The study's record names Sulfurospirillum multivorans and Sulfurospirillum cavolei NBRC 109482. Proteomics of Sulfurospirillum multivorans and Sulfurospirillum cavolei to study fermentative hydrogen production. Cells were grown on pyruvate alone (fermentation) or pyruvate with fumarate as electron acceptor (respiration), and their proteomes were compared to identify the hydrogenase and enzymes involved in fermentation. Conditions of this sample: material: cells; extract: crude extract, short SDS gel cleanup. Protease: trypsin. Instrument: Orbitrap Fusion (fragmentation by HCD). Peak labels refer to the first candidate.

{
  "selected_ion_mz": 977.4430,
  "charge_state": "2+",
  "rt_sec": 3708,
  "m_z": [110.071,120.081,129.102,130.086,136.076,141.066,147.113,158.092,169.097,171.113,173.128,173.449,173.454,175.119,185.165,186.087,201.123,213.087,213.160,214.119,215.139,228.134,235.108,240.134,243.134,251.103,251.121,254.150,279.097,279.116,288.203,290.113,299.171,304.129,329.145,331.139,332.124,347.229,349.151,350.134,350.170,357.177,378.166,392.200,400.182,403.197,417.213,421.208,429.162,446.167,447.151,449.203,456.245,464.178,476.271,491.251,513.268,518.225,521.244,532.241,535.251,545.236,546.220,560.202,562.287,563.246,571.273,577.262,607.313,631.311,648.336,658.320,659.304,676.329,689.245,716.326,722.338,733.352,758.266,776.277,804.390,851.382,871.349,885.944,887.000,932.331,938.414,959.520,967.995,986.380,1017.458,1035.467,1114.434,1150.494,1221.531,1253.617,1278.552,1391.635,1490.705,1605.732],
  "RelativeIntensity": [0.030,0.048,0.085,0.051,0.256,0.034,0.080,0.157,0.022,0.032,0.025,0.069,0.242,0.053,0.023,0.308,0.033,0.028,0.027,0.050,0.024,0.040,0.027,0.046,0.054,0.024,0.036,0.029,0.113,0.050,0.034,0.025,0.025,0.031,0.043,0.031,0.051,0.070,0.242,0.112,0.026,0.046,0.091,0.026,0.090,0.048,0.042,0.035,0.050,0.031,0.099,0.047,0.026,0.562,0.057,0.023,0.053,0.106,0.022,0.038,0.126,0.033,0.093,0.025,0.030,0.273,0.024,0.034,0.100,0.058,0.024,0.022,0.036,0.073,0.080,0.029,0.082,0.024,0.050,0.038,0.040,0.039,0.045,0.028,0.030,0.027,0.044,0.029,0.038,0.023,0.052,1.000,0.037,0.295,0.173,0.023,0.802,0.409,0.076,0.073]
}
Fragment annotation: {"y1 +K": 147.113, "y3 +SI": 347.229, "y4 +E": 476.271, "y5 +M": 607.313, "y6 +D": 722.338, "y7 +E": 851.382, "y8 +S": 938.414, "y9 +P": 1035.467, "y10 +D": 1150.494, "y11 +A": 1221.531, "y12 +G": 1278.552, "y13 +L": 1391.635, "y14 +V": 1490.705, "y15 +D": 1605.732, "b2 +NA": 186.087, "b3 +Y": 349.151, "b4 +D": 464.178, "b5 +V": 563.246, "b6 +L": 676.329, "b7 +G": 733.352, "b8 +A": 804.390, "y1-H2O": 129.102, "y1-NH3": 130.086, "y9-H2O": 1017.458, "b3-H2O": 331.139, "b3-NH3": 332.124, "b4-H2O": 446.167, "b4-NH3": 447.151, "b5-H2O": 545.236, "b5-NH3": 546.220, "b6-H2O": 658.320, "b6-NH3": 659.304, "b7-NH3": 716.326, "a2": 158.092, "a5": 535.251, "a6": 648.336, "int(LG)": 171.113, "int(SI-CO)": 173.128, "int(VL-CO)": 185.165, "int(SI)": 201.123, "int(DP)": 213.087, "int(VL)": 213.160, "int(AY)": 235.108, "int(YD-CO)": 251.103, "int(YD)": 279.097, "int(AYD)": 350.134, "int(LGAD)": 357.177, "int(YDV)": 378.166, "int(DPSE)": 429.162, "int(AYDV)": 449.203, "int(YDVL)": 491.251, "int(PSEDM)": 560.202, "int(PSEDME)": 689.245, "immonium Y": 136.076}
Candidates, best first:
#1 NAYDVLGADPSEDMESIK 0.99
Mods: none | Mass error: +2.1 ppm | Explained intensity: 77% | Bonds covered: 15 of 17 | Taxon: Sulfurospirillum multivorans | Neutral mass: 1952.871 Da | Order taken from the database: N1-A2, S16-I17